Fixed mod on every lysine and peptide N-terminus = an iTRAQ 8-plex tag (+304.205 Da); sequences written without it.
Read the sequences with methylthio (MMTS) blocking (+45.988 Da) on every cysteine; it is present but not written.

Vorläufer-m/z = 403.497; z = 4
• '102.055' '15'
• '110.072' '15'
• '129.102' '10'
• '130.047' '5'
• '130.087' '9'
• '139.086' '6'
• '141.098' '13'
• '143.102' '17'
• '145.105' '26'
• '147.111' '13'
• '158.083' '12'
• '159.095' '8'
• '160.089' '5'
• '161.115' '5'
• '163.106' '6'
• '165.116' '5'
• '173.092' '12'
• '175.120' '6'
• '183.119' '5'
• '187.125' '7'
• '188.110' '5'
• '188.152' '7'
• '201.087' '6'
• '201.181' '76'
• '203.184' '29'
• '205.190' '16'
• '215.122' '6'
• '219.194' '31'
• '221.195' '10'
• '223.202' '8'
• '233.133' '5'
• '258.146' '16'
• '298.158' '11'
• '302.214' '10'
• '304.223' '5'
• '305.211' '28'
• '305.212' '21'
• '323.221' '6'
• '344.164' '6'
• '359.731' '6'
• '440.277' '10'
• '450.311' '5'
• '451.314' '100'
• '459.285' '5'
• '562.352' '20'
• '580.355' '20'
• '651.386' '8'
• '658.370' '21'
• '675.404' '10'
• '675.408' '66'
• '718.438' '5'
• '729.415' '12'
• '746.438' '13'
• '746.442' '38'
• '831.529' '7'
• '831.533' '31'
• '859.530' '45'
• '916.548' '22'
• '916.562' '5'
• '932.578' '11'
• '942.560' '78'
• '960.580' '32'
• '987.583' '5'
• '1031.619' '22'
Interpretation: VRDALTAEK (99%)
Mods: only the fixed ones; Formula: C56[13C]14H123N19[15N]2O21; Intensity explained: 51%; Bond coverage: 6 of 8; Protein match: Calcyclin-binding protein (CACYBP, Q9HB71); Location: 25-33; Measured neutral mass: 1609.959 Da
Matched peaks: 102.055 [immonium E], 173.092 [int TA], 201.087 [int AE], 305.212 [intact tag], 451.314 [y1], 562.352 [y2-H2O], 580.355 [y2], 651.386 [y3], 658.370 [b3-NH3], 675.408 [b3], 729.415 [b4-NH3], 746.442 [b4], 831.533 [a5], 859.530 [b5], 932.578 [a6], 942.560 [b6-H2O], 960.580 [b6], 1031.619 [b7]

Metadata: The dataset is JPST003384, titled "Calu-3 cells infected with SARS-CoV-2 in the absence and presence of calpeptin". Source species: Homo sapiens. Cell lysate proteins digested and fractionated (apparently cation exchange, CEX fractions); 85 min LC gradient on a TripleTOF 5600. Sample details: strain: Calu-3; material: cells. Proteins were cut into peptides with trypsin. Instrument | TripleTOF 5600.